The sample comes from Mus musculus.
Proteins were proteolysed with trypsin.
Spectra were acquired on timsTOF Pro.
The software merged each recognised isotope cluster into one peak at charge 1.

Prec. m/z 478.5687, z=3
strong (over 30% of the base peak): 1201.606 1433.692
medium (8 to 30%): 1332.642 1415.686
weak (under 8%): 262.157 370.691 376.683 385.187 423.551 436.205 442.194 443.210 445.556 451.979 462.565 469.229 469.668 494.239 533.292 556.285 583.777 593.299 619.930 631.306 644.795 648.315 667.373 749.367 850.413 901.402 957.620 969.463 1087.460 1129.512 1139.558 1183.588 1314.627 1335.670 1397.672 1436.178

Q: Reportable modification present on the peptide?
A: Yes, the following: hydroxyisobutyrylation on K3.

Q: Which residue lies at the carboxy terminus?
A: Lysine (K).

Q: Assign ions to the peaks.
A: y5 = 533.292, y6 = 648.315, y7 = 749.367, y8 = 850.413, y9²⁺ = 494.239, y10 = 1201.606, y11 = 1332.642, b7 = 901.402, b9 = 1129.512, y9-H2O = 969.463, y10-H2O = 1183.588, y11-H2O = 1314.627, b7-H2O²⁺ = 442.194, precursor = 1433.692

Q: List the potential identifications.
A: TMK[hydroxyisobutyryl]HTTDLDASK
Posterior probability: 90%